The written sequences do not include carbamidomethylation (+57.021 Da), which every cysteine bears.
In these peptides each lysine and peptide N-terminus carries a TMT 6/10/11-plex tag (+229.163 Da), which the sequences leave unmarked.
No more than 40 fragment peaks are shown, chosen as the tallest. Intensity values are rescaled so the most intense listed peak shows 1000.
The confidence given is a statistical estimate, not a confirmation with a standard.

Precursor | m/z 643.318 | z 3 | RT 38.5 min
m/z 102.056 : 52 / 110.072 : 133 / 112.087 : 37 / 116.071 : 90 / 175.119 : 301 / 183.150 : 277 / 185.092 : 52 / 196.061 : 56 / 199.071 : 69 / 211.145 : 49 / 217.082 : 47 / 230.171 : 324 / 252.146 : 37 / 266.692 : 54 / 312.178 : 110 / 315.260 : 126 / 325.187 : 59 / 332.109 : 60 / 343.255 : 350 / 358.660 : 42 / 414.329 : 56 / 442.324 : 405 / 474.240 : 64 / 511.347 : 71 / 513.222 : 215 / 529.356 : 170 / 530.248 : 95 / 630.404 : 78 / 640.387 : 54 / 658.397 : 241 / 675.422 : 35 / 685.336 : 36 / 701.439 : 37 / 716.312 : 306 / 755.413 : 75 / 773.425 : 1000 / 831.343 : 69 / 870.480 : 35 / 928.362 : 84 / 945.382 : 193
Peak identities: 102.06 imm(E) | 110.07 imm(H) | 112.09 imm(R-NH3) | 175.12 y1 | 183.15 int. PI-CO | 199.07 int. SE-H2O | 211.15 int. PI | 217.08 int. SE | 230.17 whole tag | 312.18 y2 | 315.26 a1 | 325.19 int. PIN | 332.11 int. SED | 343.26 b1 | 358.66 y5^2 | 414.33 a2 | 442.32 b2 | 511.35 b3-H2O | 513.22 y3-NH3 | 529.36 b3 | 530.25 y3 | 630.40 a4 | 640.39 b4-H2O | 658.40 b4 | 716.31 y5 | 755.41 b5-H2O | 773.43 b5 | 831.34 y6 | 870.48 b6 | 928.36 y7-NH3 | 945.38 y7
Interpretation: LVSEDPINDGEW(diox)HR, fairly high, 90%
Mods: dioxidation on W12
Elemental formula: C80[13C]4H127N22[15N]O29
Share of listed intensity explained: 92%
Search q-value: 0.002
Taxon: Mus musculus
Neutral mass: 1926.932 Da

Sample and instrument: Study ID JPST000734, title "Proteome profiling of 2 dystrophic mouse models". The sample originates from Mus musculus. The peptides result from digestion with trypsin. Note that the data were acquired on Q Exactive with HCD fragmentation.